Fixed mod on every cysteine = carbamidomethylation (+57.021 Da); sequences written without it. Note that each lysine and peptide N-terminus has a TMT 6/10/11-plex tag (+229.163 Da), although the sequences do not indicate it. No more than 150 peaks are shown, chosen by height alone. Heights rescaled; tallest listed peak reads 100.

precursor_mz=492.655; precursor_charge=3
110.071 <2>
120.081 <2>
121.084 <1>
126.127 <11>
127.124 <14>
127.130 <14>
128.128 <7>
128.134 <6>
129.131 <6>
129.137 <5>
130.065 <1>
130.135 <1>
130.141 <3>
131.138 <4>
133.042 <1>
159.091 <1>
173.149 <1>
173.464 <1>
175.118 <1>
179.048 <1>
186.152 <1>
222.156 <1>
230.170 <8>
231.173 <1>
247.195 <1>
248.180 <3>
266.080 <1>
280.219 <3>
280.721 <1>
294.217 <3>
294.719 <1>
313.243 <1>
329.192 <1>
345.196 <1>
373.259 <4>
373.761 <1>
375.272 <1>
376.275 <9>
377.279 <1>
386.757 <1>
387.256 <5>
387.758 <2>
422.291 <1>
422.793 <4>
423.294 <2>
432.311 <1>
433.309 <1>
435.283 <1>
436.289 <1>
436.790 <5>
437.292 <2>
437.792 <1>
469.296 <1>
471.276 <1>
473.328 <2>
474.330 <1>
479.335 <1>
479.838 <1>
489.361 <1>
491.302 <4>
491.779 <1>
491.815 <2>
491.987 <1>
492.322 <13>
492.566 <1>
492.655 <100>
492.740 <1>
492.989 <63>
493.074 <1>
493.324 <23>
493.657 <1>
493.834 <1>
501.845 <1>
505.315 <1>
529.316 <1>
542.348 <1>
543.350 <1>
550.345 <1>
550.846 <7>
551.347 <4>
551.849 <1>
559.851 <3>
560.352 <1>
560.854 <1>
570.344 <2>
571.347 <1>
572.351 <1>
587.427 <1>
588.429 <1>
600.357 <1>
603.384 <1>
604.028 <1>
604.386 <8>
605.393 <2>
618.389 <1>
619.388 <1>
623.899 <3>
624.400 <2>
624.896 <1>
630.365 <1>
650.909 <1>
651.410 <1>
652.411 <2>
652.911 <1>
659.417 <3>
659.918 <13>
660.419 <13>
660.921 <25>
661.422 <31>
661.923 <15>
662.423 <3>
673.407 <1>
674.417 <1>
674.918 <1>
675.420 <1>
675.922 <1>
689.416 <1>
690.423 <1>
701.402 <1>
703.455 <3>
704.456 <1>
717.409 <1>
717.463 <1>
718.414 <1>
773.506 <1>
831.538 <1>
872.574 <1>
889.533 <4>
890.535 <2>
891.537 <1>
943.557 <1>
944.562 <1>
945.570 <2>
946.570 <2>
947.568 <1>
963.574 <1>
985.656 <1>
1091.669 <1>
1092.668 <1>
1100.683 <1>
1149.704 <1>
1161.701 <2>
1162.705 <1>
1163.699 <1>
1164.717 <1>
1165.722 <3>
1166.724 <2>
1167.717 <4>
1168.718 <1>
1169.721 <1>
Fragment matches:
376.275  y1
489.361  y2
604.386  y3
703.455  y4
889.533  y6
587.427  b1
294.217  b1++
773.506  b3
387.256  b3++
872.574  b4
436.790  b4++
1100.683  b6
550.846  b6++
492.655  parent+++
126.127  tag reporter
127.124  tag reporter
127.130  tag reporter
128.128  tag reporter
128.134  tag reporter
129.131  tag reporter
129.137  tag reporter
130.135  tag reporter
130.141  tag reporter
131.138  tag reporter
294.719  b1++ isotope
377.279  y1 isotope
387.758  b3++ isotope
437.292  b4++ isotope
437.792  b4++ 2nd isotope
492.989  parent+++ isotope
493.324  parent+++ 2nd isotope
493.657  parent+++ 3rd isotope
551.347  b6++ isotope
551.849  b6++ 2nd isotope
588.429  b1 isotope
605.393  y3 isotope
704.456  y4 isotope
890.535  y6 isotope
891.537  y6 2nd isotope
Matches:
  KADVDLK 75%
Precursor neutral mass: 1474.943 Da

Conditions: This one is from Thermochaetoides thermophila. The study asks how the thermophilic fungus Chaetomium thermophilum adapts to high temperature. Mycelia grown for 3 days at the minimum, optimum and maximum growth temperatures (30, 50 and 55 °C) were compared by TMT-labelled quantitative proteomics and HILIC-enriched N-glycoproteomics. Digested with trypsin. Fragment spectra were generated by HCD and measured on Q Exactive Plus.